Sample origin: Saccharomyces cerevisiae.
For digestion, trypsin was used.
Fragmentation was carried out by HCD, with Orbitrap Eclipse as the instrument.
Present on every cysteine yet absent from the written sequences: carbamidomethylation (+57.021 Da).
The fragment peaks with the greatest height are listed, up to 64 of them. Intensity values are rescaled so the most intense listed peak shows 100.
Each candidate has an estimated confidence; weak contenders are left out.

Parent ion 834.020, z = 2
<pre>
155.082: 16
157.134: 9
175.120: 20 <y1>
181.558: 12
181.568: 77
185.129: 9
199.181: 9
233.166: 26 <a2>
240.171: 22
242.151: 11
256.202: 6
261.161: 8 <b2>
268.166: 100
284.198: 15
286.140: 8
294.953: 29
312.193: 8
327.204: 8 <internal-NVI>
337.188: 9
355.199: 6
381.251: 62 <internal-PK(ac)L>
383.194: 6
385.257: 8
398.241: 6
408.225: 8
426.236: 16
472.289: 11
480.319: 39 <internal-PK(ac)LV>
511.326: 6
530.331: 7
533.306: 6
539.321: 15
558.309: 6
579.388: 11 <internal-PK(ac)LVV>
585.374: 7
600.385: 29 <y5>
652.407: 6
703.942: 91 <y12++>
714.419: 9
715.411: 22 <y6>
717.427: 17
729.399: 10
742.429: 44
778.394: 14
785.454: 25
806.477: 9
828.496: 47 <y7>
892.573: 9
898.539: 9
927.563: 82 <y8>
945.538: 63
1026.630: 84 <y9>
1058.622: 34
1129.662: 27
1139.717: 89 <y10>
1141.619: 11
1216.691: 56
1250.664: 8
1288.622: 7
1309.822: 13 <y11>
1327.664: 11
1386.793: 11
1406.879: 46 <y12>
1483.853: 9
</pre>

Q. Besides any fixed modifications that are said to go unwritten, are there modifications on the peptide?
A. Yes: acetylation on K4.

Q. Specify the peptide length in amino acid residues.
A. Residue count: 14.

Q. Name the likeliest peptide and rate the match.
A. LFPK(ac)LVVLDNVIVR (99%)

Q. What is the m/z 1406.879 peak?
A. m/z 1406.879 represents y12, namely the last 12 residues (PKLVVLDNVIVR), charge 1+.

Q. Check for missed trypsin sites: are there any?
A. Missed sites: 0.

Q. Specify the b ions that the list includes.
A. b2.